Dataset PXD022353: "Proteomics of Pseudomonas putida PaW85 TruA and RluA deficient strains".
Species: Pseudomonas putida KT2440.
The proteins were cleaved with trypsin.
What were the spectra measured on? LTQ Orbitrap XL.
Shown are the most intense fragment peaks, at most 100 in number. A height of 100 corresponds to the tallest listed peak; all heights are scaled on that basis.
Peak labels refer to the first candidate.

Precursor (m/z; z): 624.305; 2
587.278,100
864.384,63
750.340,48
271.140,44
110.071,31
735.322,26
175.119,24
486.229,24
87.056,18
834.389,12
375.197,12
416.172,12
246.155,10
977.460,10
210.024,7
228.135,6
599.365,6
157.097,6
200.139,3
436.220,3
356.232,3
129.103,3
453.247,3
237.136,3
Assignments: 175.119 (y1+ +R), 246.155 (y2+ +A), 375.197 (y3+ +E), 587.278 (y5+ +PD), 750.340 (y6+ +Y), 864.384 (y7+ +N), 977.460 (y8+ +L), 157.097 (b2+ +VG), 271.140 (b3+ +N), 129.103 (a2+), 200.139 (int. NL-CO), 228.135 (int. NL), 87.056 (imm(N))
Proposed peptide: VGNLNYPDEAR - firm
Mods: none | Molecular formula: C53H82N16O19 | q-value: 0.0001 | From protein: TonB C-terminal domain-containing protein (PP_4994, Q88D34) | Residues: 213-223 | Taxon: Pseudomonas putida | Measured neutral mass: 1246.595 Da